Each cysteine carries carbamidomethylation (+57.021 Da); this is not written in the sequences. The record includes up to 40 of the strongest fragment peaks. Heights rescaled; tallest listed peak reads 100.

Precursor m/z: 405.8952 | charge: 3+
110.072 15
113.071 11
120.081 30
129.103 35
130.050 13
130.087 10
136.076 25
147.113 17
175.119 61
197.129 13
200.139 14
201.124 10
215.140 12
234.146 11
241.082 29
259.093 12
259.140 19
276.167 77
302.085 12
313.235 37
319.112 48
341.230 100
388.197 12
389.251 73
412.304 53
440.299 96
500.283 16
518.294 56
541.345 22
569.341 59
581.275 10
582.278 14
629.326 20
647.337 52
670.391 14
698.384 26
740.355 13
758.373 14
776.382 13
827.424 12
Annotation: 175.119 y1 +R | 276.167 y2 +T | 389.251 y3 +I | 518.294 y4 +E | 647.337 y5 +E | 776.382 y6 +E | 341.230 b3 +RAL | 440.299 b4 +V | 569.341 b5 +E | 698.384 b6 +E | 827.424 b7 +E | 259.140 y2-NH3 | 500.283 y4-H2O | 629.326 y5-H2O | 758.373 y6-H2O | 313.235 a3 | 412.304 a4 | 541.345 a5 | 670.391 a6 | 197.129 int(IT-H2O) | 215.140 int(IT) | 241.082 int(EE-H2O) | 259.093 int(EE)
Hits:
#1 RALVEEEITR - very strong
Modifications: none; Theoretical neutral mass: 1214.6619 Da; Backbone bonds with an ion: 7 of 9; Source protein: Cyclin-G-associated kinase (GAK, O14976); Protein positions: 211-220; Taxon: Homo sapiens; Neutral mass: 1214.664 Da; Residues the ladder does not order: R1-L3

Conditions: Organism: Homo sapiens. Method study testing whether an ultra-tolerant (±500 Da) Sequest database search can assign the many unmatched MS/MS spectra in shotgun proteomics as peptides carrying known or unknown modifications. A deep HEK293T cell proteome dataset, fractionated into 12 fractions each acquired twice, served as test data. Proteolysis: trypsin. MS2 fragmentation method: HCD.